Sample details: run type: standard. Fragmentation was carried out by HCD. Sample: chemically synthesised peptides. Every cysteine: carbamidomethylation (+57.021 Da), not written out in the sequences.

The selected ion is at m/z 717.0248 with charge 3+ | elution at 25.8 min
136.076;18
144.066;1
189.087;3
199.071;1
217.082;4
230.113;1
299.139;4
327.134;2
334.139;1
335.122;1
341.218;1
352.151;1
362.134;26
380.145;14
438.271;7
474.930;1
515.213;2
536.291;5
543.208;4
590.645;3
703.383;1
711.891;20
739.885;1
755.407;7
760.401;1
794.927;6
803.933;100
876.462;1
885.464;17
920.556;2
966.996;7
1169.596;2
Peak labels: 136.076 = imm Y, 189.087 = a2, 199.071 = b2-H2O, 217.082 = b2, 299.139 = internal YY-CO, 327.134 = internal YY, 341.218 = y3, 352.151 = a3, 362.134 = b3-H2O, 380.145 = b3, 438.271 = y4, 515.213 = a4, 543.208 = b4, 590.645 = y16+++, 703.383 = y13-NH3++, 711.891 = y13++, 755.407 = y14++, 794.927 = y15-H2O++, 803.933 = y15++, 876.462 = y16-H2O++, 885.464 = y16++, 920.556 = y8, 966.996 = y17++
Call: DTYYPSPGAYNPEKKPPPK (high, 90%)
Modified residues: none
Mass error: -0.1 ppm
Matched intensity: 94%
Order not shown by the fragments: D1-T2, P7-N11, P12-K15, P17-K19